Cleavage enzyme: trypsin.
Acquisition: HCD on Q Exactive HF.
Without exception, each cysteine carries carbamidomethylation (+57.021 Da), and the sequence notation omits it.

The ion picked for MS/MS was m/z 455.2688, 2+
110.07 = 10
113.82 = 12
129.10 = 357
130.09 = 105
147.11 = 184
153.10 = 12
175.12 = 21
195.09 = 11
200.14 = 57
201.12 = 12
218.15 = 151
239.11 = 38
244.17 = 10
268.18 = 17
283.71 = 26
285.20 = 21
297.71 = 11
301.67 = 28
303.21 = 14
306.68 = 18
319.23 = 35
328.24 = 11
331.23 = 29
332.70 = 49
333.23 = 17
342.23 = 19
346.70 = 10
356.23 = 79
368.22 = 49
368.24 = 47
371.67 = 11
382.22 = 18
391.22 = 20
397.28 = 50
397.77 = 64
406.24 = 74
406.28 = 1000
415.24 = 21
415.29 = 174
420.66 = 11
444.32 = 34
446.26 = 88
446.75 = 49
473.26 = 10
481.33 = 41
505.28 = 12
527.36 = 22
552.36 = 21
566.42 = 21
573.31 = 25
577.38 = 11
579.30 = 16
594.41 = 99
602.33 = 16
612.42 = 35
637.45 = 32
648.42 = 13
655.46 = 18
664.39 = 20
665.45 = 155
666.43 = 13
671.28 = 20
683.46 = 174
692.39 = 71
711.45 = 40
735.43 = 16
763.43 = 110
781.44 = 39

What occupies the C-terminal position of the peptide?
Lysine (K).

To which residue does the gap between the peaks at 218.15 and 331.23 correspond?
Delta = 113.08; match: leucine or isoleucine (L/I) (residue mass 113.08).

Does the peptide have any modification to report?
Yes, the peptide bears phosphorylation on T3.

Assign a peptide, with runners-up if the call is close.
1) KRT[Phospho]LLAK - almost certain, 99%

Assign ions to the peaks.
129.10 y1-H2O, 130.09 y1-NH3, 147.11 y1, 200.14 y2-H2O, 201.12 y2-NH3, 218.15 y2, 268.18 b2-NH3, 285.20 b2, 297.71 b5-H3PO4++, 331.23 y3, 333.23 b6-H3PO4++, 342.23 y6-H3PO4++, 346.70 b5++, 368.24 b3-H3PO4, 382.22 b6++, 391.22 y6++, 406.28 precursor-H3PO4++, 444.32 y4, 446.26 precursor-H2O++, 446.75 precursor-NH3++, 481.33 b4-H3PO4, 527.36 y5-H3PO4, 579.30 b4, 594.41 b5-H3PO4, 664.39 a5, 665.45 b6-H3PO4, 683.46 y6-H3PO4, 692.39 b5, 735.43 a6, 763.43 b6, 781.44 y6

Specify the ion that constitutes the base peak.
The ion precursor-H3PO4++ gives the peak at m/z 406.28; it corresponds to the whole peptide after loss of phosphoric acid.

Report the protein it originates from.
Excitatory amino acid transporter 1 (SLC1A3, P43003), residues 24 to 30.